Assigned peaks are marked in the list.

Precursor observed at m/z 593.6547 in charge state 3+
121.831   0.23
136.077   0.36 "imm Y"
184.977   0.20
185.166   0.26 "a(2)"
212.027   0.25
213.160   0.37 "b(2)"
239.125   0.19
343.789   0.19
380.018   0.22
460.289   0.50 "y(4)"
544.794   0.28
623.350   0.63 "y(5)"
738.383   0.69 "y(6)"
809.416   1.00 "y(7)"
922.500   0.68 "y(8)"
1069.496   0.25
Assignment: VIMPDSTILADYTLAR
How sure: 0.90
Modifications: none
Chemical formula: C79H131N19O25S
Calculated mass: 1777.9284 Da
Precursor mass error: +7.8 ppm
Share of listed intensity explained: 71%
Cleavages seen: 6 of 15
Observed mass: 1777.942 Da
Order not shown by the fragments: V1-I2, M3-I8, T13-R16

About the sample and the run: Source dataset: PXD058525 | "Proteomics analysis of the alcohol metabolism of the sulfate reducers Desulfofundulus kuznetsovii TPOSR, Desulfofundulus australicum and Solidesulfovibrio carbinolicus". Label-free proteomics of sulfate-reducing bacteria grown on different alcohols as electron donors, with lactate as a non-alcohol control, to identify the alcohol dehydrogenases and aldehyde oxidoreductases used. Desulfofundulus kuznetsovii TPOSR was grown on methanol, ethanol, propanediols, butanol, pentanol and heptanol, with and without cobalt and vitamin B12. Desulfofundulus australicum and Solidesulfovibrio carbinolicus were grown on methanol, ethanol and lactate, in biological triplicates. Sample conditions: material: cells; genotype: wild type; treatment: electron donor: ethanol; dose: 20 mM; medium: sulfate basal medium with cobalt and vitamin B12; time: mid-exponential phase. Proteolytic enzyme: trypsin. Setup: Orbitrap Exploris 480, HCD.